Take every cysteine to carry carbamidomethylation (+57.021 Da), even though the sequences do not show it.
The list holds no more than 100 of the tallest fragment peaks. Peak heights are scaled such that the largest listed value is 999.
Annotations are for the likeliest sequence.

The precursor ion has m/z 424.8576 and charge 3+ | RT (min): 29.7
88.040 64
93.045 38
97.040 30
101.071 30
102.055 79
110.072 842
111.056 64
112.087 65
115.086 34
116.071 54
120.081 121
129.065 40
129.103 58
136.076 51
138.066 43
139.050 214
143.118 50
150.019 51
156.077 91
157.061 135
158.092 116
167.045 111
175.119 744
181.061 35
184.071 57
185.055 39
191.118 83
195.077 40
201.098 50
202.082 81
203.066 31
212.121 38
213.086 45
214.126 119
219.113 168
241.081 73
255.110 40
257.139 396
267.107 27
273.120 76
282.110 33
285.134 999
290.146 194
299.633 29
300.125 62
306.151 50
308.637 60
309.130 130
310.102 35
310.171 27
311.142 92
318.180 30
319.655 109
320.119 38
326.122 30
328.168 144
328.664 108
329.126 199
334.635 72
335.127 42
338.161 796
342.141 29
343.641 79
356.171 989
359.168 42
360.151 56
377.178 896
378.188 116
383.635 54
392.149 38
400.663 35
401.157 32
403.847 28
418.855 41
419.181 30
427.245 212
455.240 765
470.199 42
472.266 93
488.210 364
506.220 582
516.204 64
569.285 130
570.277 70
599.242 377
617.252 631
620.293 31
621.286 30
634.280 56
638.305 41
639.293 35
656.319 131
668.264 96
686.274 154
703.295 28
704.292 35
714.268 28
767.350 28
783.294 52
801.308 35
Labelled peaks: 175.119 (y1 +R); 290.146 (y2 +D); 377.178 (y3 +S); 506.220 (y4 +E); 617.252 (y5 +Q(-nh3)); 309.130 (y5++); 285.134 (b2 +HF); 356.171 (b3 +A); 455.240 (b4 +V); 569.285 (b5 +N); 656.319 (b6 +S); 328.664 (b6++); 767.350 (b7 +Q(-nh3)); 158.092 (y1-NH3); 273.120 (y2-NH3); 359.168 (y3-H2O); 360.151 (y3-NH3); 488.210 (y4-H2O); 599.242 (y5-H2O); 300.125 (y5-H2O++); 686.274 (y6-H2O); 343.641 (y6-H2O++); 801.308 (y7-NH3); 400.663 (y7-H2O++); 401.157 (y7-NH3++); 338.161 (b3-H2O); 638.305 (b6-H2O); 639.293 (b6-NH3); 319.655 (b6-H2O++); 257.139 (a2); 427.245 (a4); 418.855 (precursor-H2O+++); 419.181 (precursor-NH3+++); 184.071 (internal NS-H2O); 185.055 (internal SD-H2O); 191.118 (internal FA-CO); 202.082 (internal NS); 203.066 (internal SD); 213.086 (internal Q(-nh3)E-CO); 219.113 (internal FA); 241.081 (internal Q(-nh3)E); 318.180 (internal FAV); 88.040 (Imm-D); 102.055 (Imm-E); 110.072 (Imm-H); 112.087 (Imm-R-NH3); 120.081 (Imm-F)
Best candidate: HFAVNSQ(-nh3)ESDR, probability 0.90
Modifications: ammonia loss on Q7; Chemical formula: C53H77N17O20; Calculated mass: 1271.5531 Da; Precursor mass error: -1.7 ppm; Backbone bonds with an ion: 9 of 10; Source protein: Exo-1,4-beta glucosidase (PBR_0352, D8DY03); Organism: Segatella baroniae; Observed mass: 1271.551 Da; Order not shown by the fragments: H1-F2

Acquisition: Source species: Segatella baroniae B14. Recorded for this sample: strain: B14; material: cells; medium: M2-B. The enzyme used for digestion was trypsin. The spectra come from Q Exactive HF, and fragmentation was by HCD.